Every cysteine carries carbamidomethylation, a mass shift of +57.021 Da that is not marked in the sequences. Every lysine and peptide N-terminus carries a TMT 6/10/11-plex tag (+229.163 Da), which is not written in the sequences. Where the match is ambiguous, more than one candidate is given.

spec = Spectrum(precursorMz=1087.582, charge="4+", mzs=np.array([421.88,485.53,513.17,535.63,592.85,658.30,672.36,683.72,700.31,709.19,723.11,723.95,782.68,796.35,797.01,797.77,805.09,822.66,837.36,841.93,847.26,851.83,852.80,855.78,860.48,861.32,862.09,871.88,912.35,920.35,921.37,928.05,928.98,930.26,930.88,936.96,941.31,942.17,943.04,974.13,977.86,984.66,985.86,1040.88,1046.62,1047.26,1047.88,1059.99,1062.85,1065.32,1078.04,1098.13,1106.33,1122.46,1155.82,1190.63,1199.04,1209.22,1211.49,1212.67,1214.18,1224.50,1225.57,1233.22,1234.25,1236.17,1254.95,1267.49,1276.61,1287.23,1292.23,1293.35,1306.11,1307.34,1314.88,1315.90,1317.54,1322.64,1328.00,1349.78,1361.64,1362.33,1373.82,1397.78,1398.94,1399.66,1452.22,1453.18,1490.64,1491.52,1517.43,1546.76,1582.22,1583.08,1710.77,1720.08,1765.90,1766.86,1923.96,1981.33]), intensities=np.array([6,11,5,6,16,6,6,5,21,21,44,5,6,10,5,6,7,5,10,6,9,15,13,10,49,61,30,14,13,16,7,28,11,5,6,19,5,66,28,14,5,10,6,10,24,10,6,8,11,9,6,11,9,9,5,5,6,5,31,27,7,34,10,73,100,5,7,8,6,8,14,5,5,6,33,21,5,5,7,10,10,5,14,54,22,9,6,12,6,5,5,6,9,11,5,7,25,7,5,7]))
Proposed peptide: AIVKVTNMEFQYPGTSKPQITDINFQCSLSSR
Reliability: very strong, 99%
Elemental formula: C184[13C]12H315N46[15N]3O57S2
Matched intensity: 36%
Protein: Elongation factor 3A (YEF3, P16521)
Location: 665-696
Species: Saccharomyces cerevisiae
Stretches of unproven order: I2-V3, K4-N7, P13-K17, P18-D22, I23-N24, C27-R32
Peak assignments:
  709.19 y6
  837.36 y7
  984.66 y8
  1211.49 y10
  1765.90 y15
  1233.22 y20^2
  1314.88 y21^2
  1582.22 y25^2
  1349.78 y31^3
  513.17 b3
  592.85 b7^2
  658.30 b8^2
  723.11 b9^2
  796.35 b10^2
  1720.08 b11
  860.48 b11^2
  942.17 b12^2
  1292.23 b17^2
  1046.62 b22^3
  485.53 b5^2 or a3
  985.86 y8 13C
  1212.67 y10 13C
  1766.86 y15 13C

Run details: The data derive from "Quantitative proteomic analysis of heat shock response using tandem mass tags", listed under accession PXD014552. This sample is of Saccharomyces cerevisiae origin. Sample details: run type: fraction series; method: TMT 2-plex, multinotch SPS-MS3, Orbitrap Fusion; fraction: super-fraction 8. MS2 resolution: low (0.5 m/z tolerance).